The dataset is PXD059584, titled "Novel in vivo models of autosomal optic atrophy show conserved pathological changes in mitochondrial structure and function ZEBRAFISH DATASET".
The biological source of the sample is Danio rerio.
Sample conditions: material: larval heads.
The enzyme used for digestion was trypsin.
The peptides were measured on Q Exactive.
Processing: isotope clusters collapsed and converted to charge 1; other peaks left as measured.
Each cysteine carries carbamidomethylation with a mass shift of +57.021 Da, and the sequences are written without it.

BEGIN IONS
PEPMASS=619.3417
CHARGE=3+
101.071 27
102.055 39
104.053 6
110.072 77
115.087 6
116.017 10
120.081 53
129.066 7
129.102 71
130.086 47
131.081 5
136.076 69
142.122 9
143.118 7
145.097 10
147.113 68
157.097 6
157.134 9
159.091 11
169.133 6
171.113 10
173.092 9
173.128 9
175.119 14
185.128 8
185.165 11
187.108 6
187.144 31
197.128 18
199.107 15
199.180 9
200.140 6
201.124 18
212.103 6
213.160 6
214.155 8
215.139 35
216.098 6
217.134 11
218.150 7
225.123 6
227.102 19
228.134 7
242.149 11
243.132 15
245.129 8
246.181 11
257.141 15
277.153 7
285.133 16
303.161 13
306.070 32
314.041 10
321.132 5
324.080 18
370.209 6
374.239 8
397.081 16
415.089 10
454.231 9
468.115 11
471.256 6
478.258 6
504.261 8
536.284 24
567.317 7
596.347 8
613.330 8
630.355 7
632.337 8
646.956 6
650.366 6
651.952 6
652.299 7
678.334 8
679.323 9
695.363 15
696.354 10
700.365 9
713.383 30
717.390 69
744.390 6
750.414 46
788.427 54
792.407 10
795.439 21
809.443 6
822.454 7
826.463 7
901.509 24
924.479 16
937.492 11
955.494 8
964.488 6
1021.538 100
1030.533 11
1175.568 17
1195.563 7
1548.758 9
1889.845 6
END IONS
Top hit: QIQTLEIELASQQNLK
Probability correct: 99%
Alternatives: none
Cleavages seen: 11 of 15; Protein match: Keratin, type I cytoskeletal 18b (krt18b, Q6PHE4)
Peak labels: a1 (101.071), immonium E (102.055), y1-18 (129.102), y1-17 (130.086), y1 (147.113), a2 (214.155), b2-17 (225.123), b2 (242.149), b3 (370.209), y3 (374.239), b4-17 (454.231), b4 (471.256), b5-17 (567.317), precursor-18^3 (613.330), y5 (630.355), b6-18 (695.363), b6-17 (696.354), y6-17 (700.365), b6 (713.383), y6 (717.390), y7 (788.427), b7-17 (809.443), b7 (826.463), y8 (901.509), b8-18 (937.492), b8 (955.494)